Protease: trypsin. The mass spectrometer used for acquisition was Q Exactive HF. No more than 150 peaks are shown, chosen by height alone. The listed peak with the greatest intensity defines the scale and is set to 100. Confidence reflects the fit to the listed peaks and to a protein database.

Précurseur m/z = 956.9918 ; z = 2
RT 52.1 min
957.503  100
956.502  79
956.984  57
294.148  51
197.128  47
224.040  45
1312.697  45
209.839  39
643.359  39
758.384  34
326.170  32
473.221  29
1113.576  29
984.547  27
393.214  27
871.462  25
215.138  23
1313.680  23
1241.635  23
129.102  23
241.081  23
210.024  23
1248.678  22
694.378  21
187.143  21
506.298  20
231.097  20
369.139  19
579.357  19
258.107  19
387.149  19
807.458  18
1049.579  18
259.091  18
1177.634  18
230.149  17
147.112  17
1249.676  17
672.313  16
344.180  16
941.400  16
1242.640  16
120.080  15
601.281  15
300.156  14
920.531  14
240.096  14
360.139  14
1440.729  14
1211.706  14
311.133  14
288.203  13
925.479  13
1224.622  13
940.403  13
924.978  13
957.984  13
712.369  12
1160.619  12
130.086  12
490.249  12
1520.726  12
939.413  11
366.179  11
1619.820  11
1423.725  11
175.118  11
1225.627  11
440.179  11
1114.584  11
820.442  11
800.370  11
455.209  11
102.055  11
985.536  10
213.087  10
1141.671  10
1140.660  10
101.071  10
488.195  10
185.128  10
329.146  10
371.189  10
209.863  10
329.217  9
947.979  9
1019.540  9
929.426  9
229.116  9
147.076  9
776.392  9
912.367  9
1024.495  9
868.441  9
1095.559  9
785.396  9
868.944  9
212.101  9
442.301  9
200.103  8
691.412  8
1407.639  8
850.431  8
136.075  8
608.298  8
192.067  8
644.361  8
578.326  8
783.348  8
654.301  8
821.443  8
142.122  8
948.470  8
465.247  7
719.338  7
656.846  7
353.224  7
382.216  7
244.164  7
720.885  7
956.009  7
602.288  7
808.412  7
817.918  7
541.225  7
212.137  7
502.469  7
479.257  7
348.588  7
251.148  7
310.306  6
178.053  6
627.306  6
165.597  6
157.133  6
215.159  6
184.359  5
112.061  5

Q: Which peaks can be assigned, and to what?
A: 147.112 -> y1+, 294.148 -> y2+, 393.214 -> y3+, 506.298 -> y4+, 643.359 -> y5+, 758.384 -> y6+, 871.462 -> y7+, 984.547 -> y8+, 1113.576 -> y9+, 1241.635 -> y10+, 1312.697 -> y11+, 656.846 -> y11++, 1440.729 -> y12+, 720.885 -> y12++, 785.396 -> y13++, 215.138 -> b2+, 344.180 -> b3+, 473.221 -> b4+, 601.281 -> b5+, 672.313 -> b6+, 800.370 -> b7+, 929.426 -> b8+, 1407.639 -> b12+, 1520.726 -> b13+, 1619.820 -> b14+, 129.102 -> y1-H2O+, 130.086 -> y1-NH3+, 230.149 -> y2-CH4SO+, 329.217 -> y3-CH4SO+, 442.301 -> y4-CH4SO+, 579.357 -> y5-CH4SO+, 1095.559 -> y9-H2O+, 1224.622 -> y10-NH3+, 1423.725 -> y12-NH3+, 712.369 -> y12-NH3++, 776.392 -> y13-H2O++, 197.128 -> b2-H2O+, 326.170 -> b3-H2O+, 455.209 -> b4-H2O+, 654.301 -> b6-H2O+, 783.348 -> b7-NH3+, 1024.495 -> b9-H2O+, 187.143 -> a2+, 924.978 -> p-CH4SO++, 947.979 -> p-H2O++, 956.984 -> p++, 200.103 -> internal QA, 213.087 -> internal TE-H2O, 229.116 -> internal ID, 231.097 -> internal TE, 240.096 -> internal EQ-H2O, 241.081 -> internal EE-H2O, 251.148 -> internal HL, 258.107 -> internal EQ, 259.091 -> internal EE, 311.133 -> internal EQA-H2O, 329.146 -> internal EQA, 360.139 -> internal TEE, 369.139 -> internal EEQ-H2O, 371.189 -> internal QEL, 387.149 -> internal EEQ, 465.247 -> internal DHLV, 479.257 -> internal LIDH, 488.195 -> internal TEEQ, 101.071 -> imm(Q), 102.055 -> imm(E), 602.288 -> b5+ isotope, 644.361 -> y5+ isotope, 925.479 -> p-CH4SO++ isotope, 1114.584 -> y9+ isotope, 1225.627 -> y10-NH3+ isotope, 1242.640 -> y10+ isotope

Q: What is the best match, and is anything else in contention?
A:
1. LTEEQAQELIDHLVM(+15.99)K, probability 99%

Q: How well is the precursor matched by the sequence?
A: The calculated m/z is 956.9879, so the error is +4.1 ppm.

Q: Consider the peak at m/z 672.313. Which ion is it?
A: m/z 672.313 is b6+: the first 6 residues (LTEEQA), charge 1+.

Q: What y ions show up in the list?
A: y1, y2, y3, y4, y5, y6, y7, y8, y9, y10, y11, y12 and y13.

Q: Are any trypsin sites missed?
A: Missed cleavages: none.